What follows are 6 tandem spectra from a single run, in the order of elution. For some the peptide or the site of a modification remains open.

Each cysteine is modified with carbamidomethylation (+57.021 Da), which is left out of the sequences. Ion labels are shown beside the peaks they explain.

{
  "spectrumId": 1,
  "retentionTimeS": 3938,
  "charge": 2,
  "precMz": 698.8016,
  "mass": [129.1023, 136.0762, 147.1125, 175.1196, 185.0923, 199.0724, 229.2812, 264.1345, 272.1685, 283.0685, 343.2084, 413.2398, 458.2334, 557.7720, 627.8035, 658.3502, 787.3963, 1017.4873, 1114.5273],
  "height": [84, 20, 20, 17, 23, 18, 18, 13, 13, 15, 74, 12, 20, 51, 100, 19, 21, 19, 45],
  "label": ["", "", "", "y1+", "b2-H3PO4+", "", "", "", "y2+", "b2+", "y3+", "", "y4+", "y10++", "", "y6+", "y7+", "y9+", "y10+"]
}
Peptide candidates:
* TT[Phospho]PTEETVDAPR (very likely, 85%)
* T[Phospho]TPTEETVDAPR (long shot, 10%)
The doubt is over which residue is modified.
Formula: C54H90N15O26P; Calculated monoisotopic mass: 1395.5919 Da; Peptide ends: one end was not made by the enzyme

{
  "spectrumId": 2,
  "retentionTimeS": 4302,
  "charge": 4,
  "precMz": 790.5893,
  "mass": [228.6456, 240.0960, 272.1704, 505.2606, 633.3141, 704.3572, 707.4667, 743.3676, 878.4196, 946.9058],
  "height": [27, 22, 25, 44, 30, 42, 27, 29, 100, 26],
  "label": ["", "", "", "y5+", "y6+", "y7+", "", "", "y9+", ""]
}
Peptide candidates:
* N[Deamidated]GET[Phospho]PTDRRNSGAIEETADGESSAQSAAEK (long shot, 35%)
* NGET[Phospho]PTDRRNSGAIEETADGESSAQSAAEK via the M+1 peak (long shot, 10%)
A deamidated peptide is hard to tell from a heavier isotope of the unmodified one.

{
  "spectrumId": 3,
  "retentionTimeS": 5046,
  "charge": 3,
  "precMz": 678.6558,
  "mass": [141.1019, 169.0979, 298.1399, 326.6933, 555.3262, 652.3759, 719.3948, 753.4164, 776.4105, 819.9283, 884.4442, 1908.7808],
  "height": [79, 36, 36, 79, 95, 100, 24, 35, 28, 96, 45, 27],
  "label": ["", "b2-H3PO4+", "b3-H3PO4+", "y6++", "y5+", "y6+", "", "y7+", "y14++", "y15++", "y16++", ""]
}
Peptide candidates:
* S[Phospho]VESN[Deamidated]GRVELETPPPSVR (very likely, 90%)
Formula: C82H137N24O34P; Calculated monoisotopic mass: 2032.9467 Da; From protein: Protein kinase domain-containing protein (ttbk-7, Q22033)

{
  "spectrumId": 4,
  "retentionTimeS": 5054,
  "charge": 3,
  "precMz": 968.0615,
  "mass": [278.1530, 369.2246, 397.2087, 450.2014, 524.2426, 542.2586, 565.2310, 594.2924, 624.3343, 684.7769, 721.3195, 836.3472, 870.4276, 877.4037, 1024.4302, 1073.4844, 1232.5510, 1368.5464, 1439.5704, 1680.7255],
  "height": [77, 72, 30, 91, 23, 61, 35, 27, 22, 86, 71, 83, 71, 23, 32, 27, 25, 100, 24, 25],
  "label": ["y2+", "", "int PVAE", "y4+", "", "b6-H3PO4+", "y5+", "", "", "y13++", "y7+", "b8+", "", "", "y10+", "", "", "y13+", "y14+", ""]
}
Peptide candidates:
* S[Phospho]ANSSLPVAEQSPDAPSCSTN[Deamidated]GVDGDMK (very likely, 90%)
Formula: C112H181N32O52PS2; Calculated monoisotopic mass: 2901.1682 Da; From protein: Suppressor of activated egl-4 protein 1 (saeg-1, Q20733)

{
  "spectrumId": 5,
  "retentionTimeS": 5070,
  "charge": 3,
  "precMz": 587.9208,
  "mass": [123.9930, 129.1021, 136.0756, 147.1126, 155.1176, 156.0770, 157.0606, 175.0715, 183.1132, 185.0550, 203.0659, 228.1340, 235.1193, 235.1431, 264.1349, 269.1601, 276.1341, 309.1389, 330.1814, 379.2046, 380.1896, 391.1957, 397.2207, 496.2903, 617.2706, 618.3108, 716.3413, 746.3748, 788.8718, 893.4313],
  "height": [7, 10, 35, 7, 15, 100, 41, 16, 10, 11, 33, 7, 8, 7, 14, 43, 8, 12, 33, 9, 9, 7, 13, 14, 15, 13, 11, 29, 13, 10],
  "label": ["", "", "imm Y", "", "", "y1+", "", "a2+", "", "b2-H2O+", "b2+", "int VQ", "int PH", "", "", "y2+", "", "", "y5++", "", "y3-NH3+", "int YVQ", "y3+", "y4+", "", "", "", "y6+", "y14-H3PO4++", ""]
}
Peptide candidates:
* SDS[Phospho]PPHTDVSYVQLH (likely, 80%)
* SDSPPHT[Phospho]DVSYVQLH (long shot, 15%)
The doubt is over which residue is modified.
From protein: Protein sax-3 (sax-3, G5EBF1)

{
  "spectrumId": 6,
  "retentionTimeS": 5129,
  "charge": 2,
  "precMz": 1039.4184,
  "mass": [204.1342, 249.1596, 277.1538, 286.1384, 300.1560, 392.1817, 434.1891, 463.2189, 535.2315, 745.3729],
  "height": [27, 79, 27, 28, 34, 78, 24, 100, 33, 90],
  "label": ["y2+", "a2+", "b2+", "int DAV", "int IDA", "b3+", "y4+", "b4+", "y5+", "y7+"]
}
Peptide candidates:
* YIDAVCGEEES[Phospho]PITDDGK (very likely, 90%)
Formula: C83H129N20O38PS; Calculated monoisotopic mass: 2076.8235 Da; From protein: Putative RNA-binding protein EEED8.10 (fbxl-3, Q09299); Peptide ends: one end was not made by the enzyme

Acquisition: The sample was taken from Caenorhabditis elegans. Conditions of this sample: material: whole animals, neuronal proteins labelled by TurboID; genotype: pan-neuronal pkc-1(A160E) gain of function; pan-neuronal TurboID; time: young adult; extract: streptavidin-enriched proteins, phosphopeptides. enzyme=trypsin. Recorded with HCD fragmentation (instrument: Q Exactive HF).